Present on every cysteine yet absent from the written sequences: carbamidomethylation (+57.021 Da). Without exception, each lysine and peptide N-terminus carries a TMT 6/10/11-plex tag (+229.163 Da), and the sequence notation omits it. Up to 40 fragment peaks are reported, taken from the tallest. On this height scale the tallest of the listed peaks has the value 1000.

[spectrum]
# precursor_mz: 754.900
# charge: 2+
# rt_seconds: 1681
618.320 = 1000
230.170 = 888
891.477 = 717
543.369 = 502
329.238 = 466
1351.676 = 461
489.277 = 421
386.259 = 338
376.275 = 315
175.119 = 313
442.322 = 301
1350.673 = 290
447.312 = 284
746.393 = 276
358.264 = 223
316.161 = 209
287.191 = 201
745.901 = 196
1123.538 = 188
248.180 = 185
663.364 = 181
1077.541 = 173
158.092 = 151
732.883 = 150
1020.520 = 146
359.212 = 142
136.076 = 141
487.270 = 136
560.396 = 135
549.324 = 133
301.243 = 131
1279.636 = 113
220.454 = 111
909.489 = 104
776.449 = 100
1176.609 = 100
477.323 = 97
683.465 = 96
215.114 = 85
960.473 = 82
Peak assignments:
y1: 175.119
y5: 489.277
y6: 618.320
y9: 960.473
y10: 1123.538
b1: 287.191
b2: 386.259
b3: 549.324
b4: 663.364
b5: 776.449
b6: 891.477
b7: 1020.520
b8: 1077.541
b9: 1176.609
y1-NH3: 158.092
y2-NH3: 215.114
y3-NH3: 316.161
a2: 358.264
immonium Y: 136.076
intact tag: 230.170
Best hit: GVYNLDEGVTGR, confident
Modified residues: only the fixed ones
Intensity explained: 56%
Protein's organism: Oceanidesulfovibrio marinus
Neutral mass: 1507.785 Da
Residues the ladder does not order: T10-G11

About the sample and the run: The sample was prepared from Oceanidesulfovibrio marinus. Proteins were digested with trypsin. Fragmentation: HCD; instrument: Q Exactive Plus.